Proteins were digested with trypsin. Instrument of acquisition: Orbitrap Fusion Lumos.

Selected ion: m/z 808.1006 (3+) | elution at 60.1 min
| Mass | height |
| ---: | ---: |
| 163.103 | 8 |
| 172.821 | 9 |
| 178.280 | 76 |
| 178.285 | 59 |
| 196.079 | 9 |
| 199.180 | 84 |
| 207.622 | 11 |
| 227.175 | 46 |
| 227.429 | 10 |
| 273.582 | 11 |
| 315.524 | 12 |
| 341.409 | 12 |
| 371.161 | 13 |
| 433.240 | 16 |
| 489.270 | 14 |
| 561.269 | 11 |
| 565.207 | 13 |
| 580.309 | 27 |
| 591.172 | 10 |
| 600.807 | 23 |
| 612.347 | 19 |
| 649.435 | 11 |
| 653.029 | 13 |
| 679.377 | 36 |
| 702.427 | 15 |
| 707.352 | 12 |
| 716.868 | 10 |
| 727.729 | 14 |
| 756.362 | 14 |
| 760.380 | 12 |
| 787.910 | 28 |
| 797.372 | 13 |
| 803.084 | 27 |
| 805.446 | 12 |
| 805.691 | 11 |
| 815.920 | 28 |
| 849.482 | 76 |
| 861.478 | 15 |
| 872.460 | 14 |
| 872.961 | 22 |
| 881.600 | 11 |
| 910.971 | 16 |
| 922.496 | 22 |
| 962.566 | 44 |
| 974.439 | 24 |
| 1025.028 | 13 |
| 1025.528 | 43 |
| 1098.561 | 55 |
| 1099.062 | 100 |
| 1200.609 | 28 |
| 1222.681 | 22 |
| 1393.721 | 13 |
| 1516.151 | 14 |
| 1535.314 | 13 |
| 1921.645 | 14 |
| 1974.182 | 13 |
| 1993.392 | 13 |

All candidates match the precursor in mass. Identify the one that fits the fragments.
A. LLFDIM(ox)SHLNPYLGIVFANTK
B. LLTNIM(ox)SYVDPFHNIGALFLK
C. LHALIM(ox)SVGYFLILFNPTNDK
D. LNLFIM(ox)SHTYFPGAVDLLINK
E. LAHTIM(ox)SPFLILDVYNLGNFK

It's A: LLFDIM(ox)SHLNPYLGIVFANTK.

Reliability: high, 99%
Identified fragments: 199.18 a2; 227.18 b2; 433.24 y4; 489.27 b4; 580.31 y5; 600.81 b10++; 679.38 y6; 815.92 b14++; 849.48 y8; 872.46 b15++; 872.96 b15++ isotope; 910.97 y16++; 962.57 y9; 1025.03 y18++; 1098.56 y19++; 1099.06 y19++ isotope; 1200.61 b10; 1222.68 y11